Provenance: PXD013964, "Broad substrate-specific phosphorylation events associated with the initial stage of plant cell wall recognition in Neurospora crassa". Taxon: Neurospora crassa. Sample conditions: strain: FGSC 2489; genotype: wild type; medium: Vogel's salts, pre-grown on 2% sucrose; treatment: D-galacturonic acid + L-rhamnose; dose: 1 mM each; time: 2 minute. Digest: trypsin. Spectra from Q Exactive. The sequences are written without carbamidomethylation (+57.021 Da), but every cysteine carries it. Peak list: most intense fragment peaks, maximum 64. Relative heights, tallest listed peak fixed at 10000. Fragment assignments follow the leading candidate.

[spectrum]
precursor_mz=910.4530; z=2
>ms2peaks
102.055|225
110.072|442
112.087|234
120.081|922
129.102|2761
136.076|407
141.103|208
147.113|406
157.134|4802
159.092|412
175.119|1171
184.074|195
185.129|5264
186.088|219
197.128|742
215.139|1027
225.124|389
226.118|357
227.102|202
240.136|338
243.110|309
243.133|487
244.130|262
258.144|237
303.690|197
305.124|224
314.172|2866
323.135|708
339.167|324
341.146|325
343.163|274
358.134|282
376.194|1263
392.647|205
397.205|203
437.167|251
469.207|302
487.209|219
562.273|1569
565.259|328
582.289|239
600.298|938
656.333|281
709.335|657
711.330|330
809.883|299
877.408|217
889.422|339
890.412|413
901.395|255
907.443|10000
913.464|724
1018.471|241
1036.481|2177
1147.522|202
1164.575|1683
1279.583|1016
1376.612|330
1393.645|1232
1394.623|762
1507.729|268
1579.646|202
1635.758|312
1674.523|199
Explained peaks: y_1 +R at 175.119 | y_3 +SN at 376.194 | y_4 +W at 562.273 | y_5 +F at 709.335 | y_7 +PT at 907.443 | y_8 +E at 1036.481 | y_9 +K at 1164.575 | y_10 +D at 1279.583 | y_11 +N at 1393.645 | y_13 +EL at 1635.758 | b_2 +AI at 185.129 | b_3 +E at 314.172 | b_6 +LND at 656.333 | b_8 +KE at 913.464 | y_7-H2O at 889.422 | y_7-NH3 at 890.412 | y_8-H2O at 1018.471 | y_11-NH3 at 1376.612 | y_13-NH3++ at 809.883 | a_2 at 157.134 | int(IE-CO) at 215.139 | int(IE-H2O) at 225.124 | int(EP) at 227.102 | int(KE-H2O) at 240.136 | int(IE) at 243.133 | int(DK) at 244.130 | int(KE) at 258.144 | int(LND) at 343.163 | E immonium at 102.055 | R-NH3 immonium at 112.087 | F immonium at 120.081 | W immonium at 159.092
Interpretation: AIELNDKEPTFWSNR (confidence 99%)
Modified residues: none
Precursor error: +0.8 ppm
Matched intensity: 76%
Bonds covered: 11 of 14